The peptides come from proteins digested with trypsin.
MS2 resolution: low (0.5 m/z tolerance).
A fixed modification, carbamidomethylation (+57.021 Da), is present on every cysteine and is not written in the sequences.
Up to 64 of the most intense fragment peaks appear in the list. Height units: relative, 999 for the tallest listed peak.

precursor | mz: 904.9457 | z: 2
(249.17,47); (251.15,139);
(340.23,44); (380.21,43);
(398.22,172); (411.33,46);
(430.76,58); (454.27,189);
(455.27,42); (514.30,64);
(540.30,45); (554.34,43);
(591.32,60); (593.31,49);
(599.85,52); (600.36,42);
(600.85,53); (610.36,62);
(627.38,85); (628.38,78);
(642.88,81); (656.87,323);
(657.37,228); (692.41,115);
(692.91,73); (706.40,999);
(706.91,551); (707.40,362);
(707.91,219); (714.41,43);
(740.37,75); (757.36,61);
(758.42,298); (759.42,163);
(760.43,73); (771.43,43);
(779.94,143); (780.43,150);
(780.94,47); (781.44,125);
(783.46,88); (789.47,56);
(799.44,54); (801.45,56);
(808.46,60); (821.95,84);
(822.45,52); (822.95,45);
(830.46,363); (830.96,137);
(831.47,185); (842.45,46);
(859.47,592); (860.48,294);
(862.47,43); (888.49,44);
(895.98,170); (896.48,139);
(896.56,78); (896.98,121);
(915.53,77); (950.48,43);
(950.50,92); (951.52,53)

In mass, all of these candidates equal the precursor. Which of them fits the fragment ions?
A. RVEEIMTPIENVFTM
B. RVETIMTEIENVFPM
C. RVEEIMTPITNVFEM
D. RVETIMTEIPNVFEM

RVEEIMTPIENVFTM, labeled A.

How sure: 0.99
Labelled peaks:
706.40  b12 2+
859.47  b7
830.46  b14 2+
656.87  b11 2+
758.42  b6
860.48  b7 M+1
398.22  y3
895.98  p-H2O 2+
759.42  b6 M+1
779.94  b13 2+
251.15  y2
950.50  y8
627.38  b5
514.30  b4
610.36  b5-NH3
951.52  y8 M+1
593.31  y5-H2O
842.45  b7-NH3
380.21  y3-H2O